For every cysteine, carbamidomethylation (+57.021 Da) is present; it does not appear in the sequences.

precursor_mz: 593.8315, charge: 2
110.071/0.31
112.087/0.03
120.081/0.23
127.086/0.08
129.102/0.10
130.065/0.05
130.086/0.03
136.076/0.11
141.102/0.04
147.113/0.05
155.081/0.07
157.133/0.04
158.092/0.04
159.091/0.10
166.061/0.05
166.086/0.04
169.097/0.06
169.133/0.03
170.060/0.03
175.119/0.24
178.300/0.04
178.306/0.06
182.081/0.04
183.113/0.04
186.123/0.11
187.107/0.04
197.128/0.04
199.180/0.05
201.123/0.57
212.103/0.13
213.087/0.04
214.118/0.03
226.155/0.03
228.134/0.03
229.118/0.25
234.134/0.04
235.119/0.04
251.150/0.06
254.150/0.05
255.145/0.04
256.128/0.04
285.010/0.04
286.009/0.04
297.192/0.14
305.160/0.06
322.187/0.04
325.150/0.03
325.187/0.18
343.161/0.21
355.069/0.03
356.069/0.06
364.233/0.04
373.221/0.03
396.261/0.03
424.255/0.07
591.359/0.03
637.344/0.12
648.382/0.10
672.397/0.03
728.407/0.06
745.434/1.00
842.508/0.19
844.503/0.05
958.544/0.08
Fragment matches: 175.119 = y1 | 322.187 = y2 | 591.359 = y5 | 648.382 = y6 | 745.434 = y7 | 373.221 = y7 2+ | 844.503 = y8 | 958.544 = y9 | 229.118 = b2 | 343.161 = b3 | 158.092 = y1-NH3 | 305.160 = y2-NH3 | 728.407 = y7-NH3 | 325.150 = b3-H2O | 201.123 = a2 | 127.086 = internal PG-CO | 155.081 = internal PG | 169.133 = internal VP-CO | 186.123 = internal NV-CO | 197.128 = internal VP | 212.103 = internal PGG | 214.118 = internal NV | 228.134 = internal IN | 254.150 = internal VPG | 325.187 = internal PGGI | 424.255 = internal INVP | 112.087 = immonium R-NH3 | 120.081 = immonium F
Interpretation: DINVPGGIVFR
How sure: very strong, 99%
Chemical formula: C54H87N15O15; Monoisotopic mass: 1185.6506 Da; Precursor mass error: -1.8 ppm; Share of listed intensity explained: 63%; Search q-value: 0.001; Taxon: Scylla paramamosain; Observed mass: 1185.648 Da; Specificity: one end was not made by the enzyme; Residues whose order the peaks leave open: D1-I2, G7-V9

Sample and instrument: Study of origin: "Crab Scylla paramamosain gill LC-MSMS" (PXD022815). The sample was sourced from Scylla paramamosain. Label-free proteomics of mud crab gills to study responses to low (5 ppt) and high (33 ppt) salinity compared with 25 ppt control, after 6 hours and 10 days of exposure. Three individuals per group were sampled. The peptides come from proteins digested with trypsin. Instrument and fragmentation method: Orbitrap Fusion Lumos, HCD.